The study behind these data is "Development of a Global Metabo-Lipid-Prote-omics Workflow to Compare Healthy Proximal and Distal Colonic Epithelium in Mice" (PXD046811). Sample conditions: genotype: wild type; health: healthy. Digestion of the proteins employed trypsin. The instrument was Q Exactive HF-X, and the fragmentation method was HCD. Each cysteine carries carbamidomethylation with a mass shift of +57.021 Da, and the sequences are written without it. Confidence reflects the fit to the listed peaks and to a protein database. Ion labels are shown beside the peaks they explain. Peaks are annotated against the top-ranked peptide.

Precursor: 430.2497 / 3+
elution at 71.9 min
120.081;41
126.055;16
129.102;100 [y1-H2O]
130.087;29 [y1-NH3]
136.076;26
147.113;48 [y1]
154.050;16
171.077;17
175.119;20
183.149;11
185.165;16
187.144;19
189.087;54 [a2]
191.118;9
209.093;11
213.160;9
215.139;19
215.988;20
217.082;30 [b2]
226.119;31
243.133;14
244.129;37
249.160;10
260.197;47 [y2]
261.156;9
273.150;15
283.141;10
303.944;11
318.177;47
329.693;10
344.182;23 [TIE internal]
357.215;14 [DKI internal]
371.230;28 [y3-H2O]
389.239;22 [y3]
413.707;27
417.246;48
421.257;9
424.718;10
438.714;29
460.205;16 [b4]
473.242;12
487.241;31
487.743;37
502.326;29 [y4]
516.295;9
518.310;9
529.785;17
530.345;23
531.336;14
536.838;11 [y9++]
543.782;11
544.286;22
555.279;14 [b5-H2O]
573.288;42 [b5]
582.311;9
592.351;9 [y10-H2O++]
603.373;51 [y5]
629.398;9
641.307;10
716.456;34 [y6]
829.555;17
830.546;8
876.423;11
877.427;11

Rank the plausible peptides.
SEDKILTIEIK (0.99)
Likely also present: VKDRDDFPIVLVGNK (4+, m/z 429.49): y2 261.156, y3 318.177, y4 417.246, y6 629.398, b7 876.423